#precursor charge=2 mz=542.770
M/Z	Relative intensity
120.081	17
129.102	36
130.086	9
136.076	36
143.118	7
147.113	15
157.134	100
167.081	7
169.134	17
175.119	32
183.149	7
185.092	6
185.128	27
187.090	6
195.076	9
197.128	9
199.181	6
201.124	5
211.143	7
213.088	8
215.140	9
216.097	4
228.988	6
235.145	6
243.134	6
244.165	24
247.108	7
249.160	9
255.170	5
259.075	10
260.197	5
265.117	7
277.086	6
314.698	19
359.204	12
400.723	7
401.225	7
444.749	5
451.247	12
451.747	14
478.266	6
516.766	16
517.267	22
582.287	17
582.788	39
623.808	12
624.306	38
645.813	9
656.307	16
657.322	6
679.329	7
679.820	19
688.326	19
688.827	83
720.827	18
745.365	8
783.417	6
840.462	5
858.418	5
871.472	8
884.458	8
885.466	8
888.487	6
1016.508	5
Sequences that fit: {"EYSNISMIK": "90%"}
Modifications: none
Explained intensity: 12%
Bond coverage: 3 of 8
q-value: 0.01
Fragment ions: 129.102 = y1-H2O, 130.086 = y1-NH3, 136.076 = imm(Y), 147.113 = y1, 260.197 = y2, 265.117 = a2, 478.266 = y4

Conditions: Conditions of this sample: organism: Metallosphaera javensis and Candidatus Micrarchaeota ARM-1; material: whole cells; treatment: co-culture with symbiont ARM-1. Enzyme used for proteolysis: trypsin. The spectra come from Orbitrap Exploris 480, and fragmentation was by HCD.